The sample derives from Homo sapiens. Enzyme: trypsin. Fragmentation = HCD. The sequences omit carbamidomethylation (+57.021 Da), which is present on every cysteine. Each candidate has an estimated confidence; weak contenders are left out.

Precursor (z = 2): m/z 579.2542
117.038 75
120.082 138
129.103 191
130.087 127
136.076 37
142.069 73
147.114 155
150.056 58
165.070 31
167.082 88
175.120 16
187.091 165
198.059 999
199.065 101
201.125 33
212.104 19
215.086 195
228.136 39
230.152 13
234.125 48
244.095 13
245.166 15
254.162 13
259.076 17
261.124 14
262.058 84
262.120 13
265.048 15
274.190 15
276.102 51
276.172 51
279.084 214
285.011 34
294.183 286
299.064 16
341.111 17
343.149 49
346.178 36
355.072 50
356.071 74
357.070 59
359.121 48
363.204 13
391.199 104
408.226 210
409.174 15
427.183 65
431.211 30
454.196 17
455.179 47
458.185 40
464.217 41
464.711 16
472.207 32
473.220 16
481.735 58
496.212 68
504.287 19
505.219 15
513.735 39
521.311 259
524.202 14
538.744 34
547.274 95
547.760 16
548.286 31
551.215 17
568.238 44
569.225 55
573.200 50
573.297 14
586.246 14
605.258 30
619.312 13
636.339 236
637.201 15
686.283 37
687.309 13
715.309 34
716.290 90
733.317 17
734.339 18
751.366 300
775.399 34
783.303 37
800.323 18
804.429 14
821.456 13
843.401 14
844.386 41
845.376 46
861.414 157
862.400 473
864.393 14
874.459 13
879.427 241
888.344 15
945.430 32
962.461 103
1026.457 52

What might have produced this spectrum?
MM[Oxidation]QDDLNFK - 0.98

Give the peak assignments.
y1 = 147.114; y2 = 294.183; y3 = 408.226; y4 = 521.311; y5 = 636.339; y6 = 751.366; y7 = 879.427; y8 = 1026.457; y8++ = 513.735; b2 = 279.084; b5 = 637.201; y1-H2O = 129.103; y1-NH3 = 130.087; y2-H2O = 276.172; y3-NH3 = 391.199; y4-NH3 = 504.287; y5-NH3 = 619.312; y6-NH3 = 734.339; y7-H2O = 861.414; y7-NH3 = 862.400; y7-H2O++ = 431.211; y8-CH4SO = 962.461; y8-CH4SO++ = 481.735; y8-NH3++ = 505.219; b2-CH4SO = 215.086; b5-CH4SO = 573.200; b6-CH4SO = 686.283; int LN = 228.136; int NF-CO = 234.125; int QD = 244.095; int NF = 262.120; int M[Oxidation]Q = 276.102; int QDD = 359.121; int QDDL = 472.207; immonium F = 120.082